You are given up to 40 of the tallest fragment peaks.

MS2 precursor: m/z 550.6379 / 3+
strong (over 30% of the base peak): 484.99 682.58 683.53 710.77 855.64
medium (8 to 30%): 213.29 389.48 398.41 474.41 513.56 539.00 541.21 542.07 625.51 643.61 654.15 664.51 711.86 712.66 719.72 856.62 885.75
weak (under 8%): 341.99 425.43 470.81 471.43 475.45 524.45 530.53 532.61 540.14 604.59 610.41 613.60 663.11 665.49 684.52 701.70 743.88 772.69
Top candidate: LVIVEEGDIGTYTIK (0.99)
Mods: none
Elemental formula: C75H124N16O25
Precursor mass error: -0.3 ppm
Cleavages seen: 7 of 14
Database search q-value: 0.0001
Peak assignments: 213.29 -> b(2), 341.99 -> y(6)^2, 389.48 -> y(7)-H2O^2, 398.41 -> y(7)^2, 425.43 -> b(4), 484.99 -> b(9)^2, 513.56 -> b(10)^2, 524.45 -> y(4), 604.59 -> y(11)-H2O^2, 613.60 -> y(11)^2, 625.51 -> y(5), 654.15 -> y(12)-H2O^2, 663.11 -> y(12)^2, 664.51 -> y(6)-H2O, 682.58 -> y(6), 719.72 -> y(13)^2, 855.64 -> b(8), 856.62 -> b(8) isotope

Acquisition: The origin of the sample is Selaginella moellendorffii. Sample conditions: run type: fraction series; material: green tissue; extract: native protein extract, size exclusion chromatography; fraction: SEC fraction 26. The protease used was trypsin. The spectra were recorded on Orbitrap Fusion Lumos. Fragment m/z values are accurate only to about 0.5.